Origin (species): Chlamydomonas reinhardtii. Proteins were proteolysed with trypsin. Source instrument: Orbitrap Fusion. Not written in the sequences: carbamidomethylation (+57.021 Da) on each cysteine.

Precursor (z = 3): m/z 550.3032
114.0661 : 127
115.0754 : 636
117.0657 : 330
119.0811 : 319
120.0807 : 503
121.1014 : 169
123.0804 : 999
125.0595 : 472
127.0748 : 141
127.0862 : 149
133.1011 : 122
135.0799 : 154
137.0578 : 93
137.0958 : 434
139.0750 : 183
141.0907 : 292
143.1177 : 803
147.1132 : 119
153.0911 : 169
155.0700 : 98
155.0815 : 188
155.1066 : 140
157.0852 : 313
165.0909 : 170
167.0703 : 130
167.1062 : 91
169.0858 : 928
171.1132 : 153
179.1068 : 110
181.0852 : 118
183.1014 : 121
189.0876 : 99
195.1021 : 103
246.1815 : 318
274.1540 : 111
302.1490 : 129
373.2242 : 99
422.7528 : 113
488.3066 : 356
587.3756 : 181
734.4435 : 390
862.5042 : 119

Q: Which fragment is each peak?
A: 120.0807: imm. F, 143.1177: a2, 147.1132: y1, 171.1132: b2, 246.1815: y2, 302.1490: internal-GPF, 422.7528: y7-H2O^2, 488.3066: y4, 587.3756: y5, 734.4435: y6, 862.5042: y7

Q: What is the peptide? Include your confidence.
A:
#1 GIGPFVSEQFVEIVK, 99%

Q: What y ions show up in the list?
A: y1, y2, y4, y5, y6 and y7.